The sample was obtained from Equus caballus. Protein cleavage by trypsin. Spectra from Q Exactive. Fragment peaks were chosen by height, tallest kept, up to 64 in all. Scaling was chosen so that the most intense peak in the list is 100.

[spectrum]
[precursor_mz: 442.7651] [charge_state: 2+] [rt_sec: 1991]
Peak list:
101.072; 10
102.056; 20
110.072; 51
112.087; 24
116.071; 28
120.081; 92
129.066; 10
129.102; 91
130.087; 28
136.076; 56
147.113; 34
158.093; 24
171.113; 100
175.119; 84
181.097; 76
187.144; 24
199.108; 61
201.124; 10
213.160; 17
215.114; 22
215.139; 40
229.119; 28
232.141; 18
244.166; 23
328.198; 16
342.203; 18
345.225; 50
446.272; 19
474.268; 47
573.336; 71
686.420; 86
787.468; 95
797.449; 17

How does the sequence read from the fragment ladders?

Neutral precursor mass: 883.516 Da, from m/z 442.7651 at charge 2+.

y series, read from the C-terminus, beginning at water plus a proton (19.018):
y1 175.119: +156.101 = R
y2 232.141: +57.022 = G
y3 345.225: +113.084 = L/I
y4 474.268: +129.043 = E
y5 573.336: +99.068 = V
y6 686.420: +113.084 = L/I
y7 787.468: +101.048 = T
How far from the last y ion to MH+? 97.05 = P

We match the spectrum to PTLVEIGR, calculated mass 883.513 Da. The steps do not tell L from I, so the letters chosen there are not shown by the ladders.

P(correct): 99%
Matched peaks:
171.113 → a2
787.468 → y7
686.420 → y6
175.119 → y1
181.097 → b2-H2O
573.336 → y5
199.108 → b2
345.225 → y3
474.268 → y4
215.139 → int TL
229.119 → int VE
158.093 → y1-NH3
187.144 → int TL-CO
112.087 → imm(R-NH3)
215.114 → y2-NH3
102.056 → imm(E)
232.141 → y2
342.203 → int LVE
213.160 → int LV
328.198 → y3-NH3
201.124 → int VE-CO